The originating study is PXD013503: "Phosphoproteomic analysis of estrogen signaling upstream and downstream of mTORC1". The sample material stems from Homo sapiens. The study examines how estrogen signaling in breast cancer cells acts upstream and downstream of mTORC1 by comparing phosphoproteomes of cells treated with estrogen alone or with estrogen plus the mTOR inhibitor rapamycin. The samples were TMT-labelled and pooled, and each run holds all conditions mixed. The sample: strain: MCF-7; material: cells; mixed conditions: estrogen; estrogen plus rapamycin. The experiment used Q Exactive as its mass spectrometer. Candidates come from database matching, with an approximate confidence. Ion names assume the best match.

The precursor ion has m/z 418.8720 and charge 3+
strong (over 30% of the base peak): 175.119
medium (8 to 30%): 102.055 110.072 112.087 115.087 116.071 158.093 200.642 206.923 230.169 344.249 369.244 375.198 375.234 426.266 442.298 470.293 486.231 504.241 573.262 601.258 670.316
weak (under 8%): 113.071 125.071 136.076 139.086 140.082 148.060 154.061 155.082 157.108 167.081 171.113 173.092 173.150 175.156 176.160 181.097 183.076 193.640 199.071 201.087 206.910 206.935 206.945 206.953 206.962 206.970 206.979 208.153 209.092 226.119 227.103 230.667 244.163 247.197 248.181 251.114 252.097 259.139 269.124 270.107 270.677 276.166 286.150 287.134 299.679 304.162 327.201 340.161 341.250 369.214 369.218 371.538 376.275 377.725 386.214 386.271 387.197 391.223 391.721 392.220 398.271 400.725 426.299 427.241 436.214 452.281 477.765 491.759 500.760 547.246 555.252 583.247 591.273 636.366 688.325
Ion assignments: y1 +R 175.119; y2 +E 304.162; y3 +A 375.198; y4 +E 504.241; y5 +S 591.273; y6 +P 688.325; b1 +(+229.16)-R 386.271; b1++ 193.640; y1-H2O 157.108; y1-NH3 158.093; y2-H2O 286.150; y2-NH3 287.134; y4-H2O 486.231; y5-H2O 573.262; y6-H2O 670.316; b4-H3PO4++ 327.201; b5-H3PO4++ 391.721; b6-H3PO4++ 427.241; b7-H3PO4++ 491.759; prec-H3PO4+++ 386.214; immonium E 102.055; immonium R-NH3 112.087; cleaved tag 230.169
Suggested sequence: (+229.16)-RT(+79.97)PSEAER 70% / (+229.16)-RTPS(+79.97)EAER 25%
The site of the modification is ambiguous.
Organism: Homo sapiens